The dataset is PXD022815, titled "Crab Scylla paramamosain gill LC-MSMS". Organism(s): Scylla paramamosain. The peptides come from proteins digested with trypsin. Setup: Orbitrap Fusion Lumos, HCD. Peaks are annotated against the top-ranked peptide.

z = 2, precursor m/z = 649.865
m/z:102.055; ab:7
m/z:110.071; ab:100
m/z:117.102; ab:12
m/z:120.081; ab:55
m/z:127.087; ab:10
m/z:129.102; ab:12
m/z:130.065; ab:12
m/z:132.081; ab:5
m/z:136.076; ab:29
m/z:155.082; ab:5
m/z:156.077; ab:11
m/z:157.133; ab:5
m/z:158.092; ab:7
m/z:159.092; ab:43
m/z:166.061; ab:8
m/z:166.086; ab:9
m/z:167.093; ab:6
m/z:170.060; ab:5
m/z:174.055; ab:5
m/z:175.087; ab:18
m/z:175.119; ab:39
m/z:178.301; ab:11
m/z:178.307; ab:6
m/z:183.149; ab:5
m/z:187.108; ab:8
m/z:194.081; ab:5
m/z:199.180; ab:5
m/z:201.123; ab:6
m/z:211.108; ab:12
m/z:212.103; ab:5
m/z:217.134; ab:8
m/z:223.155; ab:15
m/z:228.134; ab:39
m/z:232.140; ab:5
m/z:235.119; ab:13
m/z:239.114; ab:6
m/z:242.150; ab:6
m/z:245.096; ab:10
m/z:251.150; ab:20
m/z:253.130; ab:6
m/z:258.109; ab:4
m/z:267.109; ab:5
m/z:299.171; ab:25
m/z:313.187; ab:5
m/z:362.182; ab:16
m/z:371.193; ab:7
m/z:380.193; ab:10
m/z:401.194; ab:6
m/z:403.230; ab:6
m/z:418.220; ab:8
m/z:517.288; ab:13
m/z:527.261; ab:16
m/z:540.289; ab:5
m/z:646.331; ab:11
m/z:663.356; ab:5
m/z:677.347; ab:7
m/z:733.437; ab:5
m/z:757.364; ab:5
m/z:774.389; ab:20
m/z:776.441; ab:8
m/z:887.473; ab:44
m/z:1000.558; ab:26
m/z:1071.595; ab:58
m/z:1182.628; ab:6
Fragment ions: 102.055 = imm(E), 158.092 = y1-NH3+, 159.092 = imm(W), 175.119 = y1+, 211.108 = b2-NH3+, 228.134 = b2+, 232.140 = y2+, 242.150 = internal LQ, 258.109 = internal QE, 299.171 = b3+, 313.187 = internal QAI, 371.193 = internal LQE, 401.194 = y3-NH3+, 418.220 = y3+, 517.288 = y4+, 646.331 = y5+, 757.364 = y6-NH3+, 774.389 = y6+, 887.473 = y7+, 1000.558 = y8+, 1071.595 = y9+, 1182.628 = y10-NH3+
Likeliest peptide: VQAILQEVWGR (confidence 0.99)
Mods: none; Backbone bonds with an ion: 9 of 10; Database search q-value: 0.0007; Taxon: Scylla paramamosain; Neutral mass: 1297.715 Da; Order taken from the database: V1-Q2